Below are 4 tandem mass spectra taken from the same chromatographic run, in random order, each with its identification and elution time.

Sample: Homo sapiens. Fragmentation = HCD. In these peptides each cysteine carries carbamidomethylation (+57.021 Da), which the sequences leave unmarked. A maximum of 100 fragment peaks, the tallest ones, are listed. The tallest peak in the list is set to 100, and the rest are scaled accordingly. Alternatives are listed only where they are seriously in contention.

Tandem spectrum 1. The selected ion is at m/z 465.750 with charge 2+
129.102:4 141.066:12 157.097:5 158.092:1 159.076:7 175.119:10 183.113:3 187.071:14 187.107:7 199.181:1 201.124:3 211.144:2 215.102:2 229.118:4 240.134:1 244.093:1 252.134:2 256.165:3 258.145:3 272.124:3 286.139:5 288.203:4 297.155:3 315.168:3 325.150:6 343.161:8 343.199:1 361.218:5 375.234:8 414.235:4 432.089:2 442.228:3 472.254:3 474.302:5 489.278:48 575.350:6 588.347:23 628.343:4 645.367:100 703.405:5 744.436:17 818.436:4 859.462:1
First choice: ADVGVNSLR (probable, 90%)
What each peak is: 129.10 = int(VG-CO) | 157.10 = int(VG) | 158.09 = y1-NH3 | 159.08 = a2 | 175.12 = y1 | 183.11 = int(SL-H2O) | 187.07 = b2 | 187.11 = int(DV-CO) | 201.12 = int(SL) | 215.10 = int(DV) | 256.17 = int(VGV) | 258.15 = a3 | 272.12 = int(DVG) | 286.14 = b3 | 288.20 = y2 | 315.17 = a4 | 325.15 = b4-H2O | 343.16 = b4 | 375.23 = y3 | 414.24 = a5 | 442.23 = b5 | 472.25 = y4-NH3 | 489.28 = y4 | 588.35 = y5 | 628.34 = y6-NH3 | 645.37 = y6 | 744.44 = y7 | 859.46 = y8
Recorded at 28.4 min

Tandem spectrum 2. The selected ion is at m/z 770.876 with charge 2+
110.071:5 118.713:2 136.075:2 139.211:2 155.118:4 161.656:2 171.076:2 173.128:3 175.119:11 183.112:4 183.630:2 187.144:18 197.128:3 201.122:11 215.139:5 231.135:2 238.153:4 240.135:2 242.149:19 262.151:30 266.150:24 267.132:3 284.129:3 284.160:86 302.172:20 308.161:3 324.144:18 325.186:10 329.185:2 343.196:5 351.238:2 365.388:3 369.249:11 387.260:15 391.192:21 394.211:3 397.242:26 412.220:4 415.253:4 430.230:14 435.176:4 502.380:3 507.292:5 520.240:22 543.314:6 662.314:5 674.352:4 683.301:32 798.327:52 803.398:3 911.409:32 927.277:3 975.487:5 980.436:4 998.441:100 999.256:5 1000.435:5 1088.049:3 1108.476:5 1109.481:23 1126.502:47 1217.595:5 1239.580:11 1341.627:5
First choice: ISTLQSLDYEESR (secure, 99%)
What each peak is: 136.08 = immonium Y | 173.13 = a2 | 175.12 = y1 | 183.11 = b2-H2O | 187.14 = int(TL-CO) | 197.13 = int(TL-H2O) | 201.12 = b2 | 215.14 = int(TL) | 242.15 = int(LQ) | 262.15 = y2 | 284.16 = b3-H2O | 302.17 = b3 | 325.19 = int(TLQ-H2O) | 329.19 = int(LQS) | 343.20 = int(TLQ) | 387.26 = a4 | 391.19 = y3 | 397.24 = b4-H2O | 415.25 = b4 | 430.23 = int(STLQ) | 520.24 = y4 | 543.31 = b5 | 683.30 = y5 | 798.33 = y6 | 911.41 = y7 | 980.44 = y8-H2O | 998.44 = y8 | 1109.48 = y9-NH3 | 1126.50 = y9 | 1239.58 = y10
Recorded at 40.1 min

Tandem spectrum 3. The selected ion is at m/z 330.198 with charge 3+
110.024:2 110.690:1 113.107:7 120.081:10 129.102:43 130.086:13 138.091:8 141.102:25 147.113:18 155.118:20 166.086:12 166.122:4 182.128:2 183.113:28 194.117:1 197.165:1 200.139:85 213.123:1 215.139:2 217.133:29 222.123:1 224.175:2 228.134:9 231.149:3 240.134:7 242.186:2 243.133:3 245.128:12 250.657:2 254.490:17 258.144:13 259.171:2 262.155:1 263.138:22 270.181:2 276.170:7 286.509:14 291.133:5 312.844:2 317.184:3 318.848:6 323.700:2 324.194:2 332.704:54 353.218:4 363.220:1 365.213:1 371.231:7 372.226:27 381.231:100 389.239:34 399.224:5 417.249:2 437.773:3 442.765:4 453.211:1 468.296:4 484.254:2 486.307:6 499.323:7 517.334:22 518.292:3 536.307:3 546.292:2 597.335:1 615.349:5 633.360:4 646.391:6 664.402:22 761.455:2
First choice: NLPFKLEK (secure, 99%)
What each peak is: 120.08 = immonium F | 129.10 = y1-H2O | 130.09 = y1-NH3 | 147.11 = y1 | 200.14 = a2 | 215.14 = int(LE-CO) | 217.13 = int(PF-CO) | 228.13 = b2 | 242.19 = int(KL) | 243.13 = int(LE) | 245.13 = int(PF) | 250.66 = y4-NH3++ | 254.49 = y6+++ | 258.14 = y2-H2O | 259.17 = y4++ | 276.17 = int(FK) | 323.70 = y5-H2O++ | 324.19 = precursor-H2O+++ | 332.70 = y5++ | 371.23 = y3-H2O | 372.23 = y6-H2O++ | 381.23 = y6++ | 389.24 = y3 | 437.77 = y7++ | 486.31 = int(LPFK) | 499.32 = y4-H2O | 517.33 = y4 | 615.35 = int(PFKLE) | 646.39 = y5-H2O | 664.40 = y5 | 761.46 = y6
Recorded at 37.6 min

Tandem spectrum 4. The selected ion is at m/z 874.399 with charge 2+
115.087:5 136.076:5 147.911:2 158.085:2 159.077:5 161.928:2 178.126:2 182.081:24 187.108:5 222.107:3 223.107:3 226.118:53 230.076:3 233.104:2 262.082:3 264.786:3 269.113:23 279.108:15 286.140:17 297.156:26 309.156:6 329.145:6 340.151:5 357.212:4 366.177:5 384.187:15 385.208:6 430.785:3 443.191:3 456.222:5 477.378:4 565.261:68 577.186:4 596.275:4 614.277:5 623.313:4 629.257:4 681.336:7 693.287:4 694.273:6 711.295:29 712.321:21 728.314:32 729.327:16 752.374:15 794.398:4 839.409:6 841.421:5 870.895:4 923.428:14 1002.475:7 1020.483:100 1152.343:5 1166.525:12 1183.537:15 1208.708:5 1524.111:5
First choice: VADVNDNPPNFPQASY (secure, 99%)
What each peak is: 136.08 = immonium Y | 159.08 = int(AS) | 182.08 = y1 | 226.12 = int(PQ) | 230.08 = int(ND) | 269.11 = y2 | 286.14 = b3 | 297.16 = int(PQA) | 309.16 = int(NPP) | 329.15 = int(DVN) | 340.15 = y3 | 357.21 = a4 | 384.19 = int(PQAS) | 385.21 = b4 | 443.19 = int(VNDN) | 456.22 = int(PPNF) | 565.26 = y5 | 614.28 = b6 | 681.34 = int(PPNFPQ) | 711.30 = b7-NH3 | 728.31 = b7 | 923.43 = y8 | 1002.48 = y9-H2O | 1020.48 = y9 | 1183.54 = b11
Recorded at 42.6 min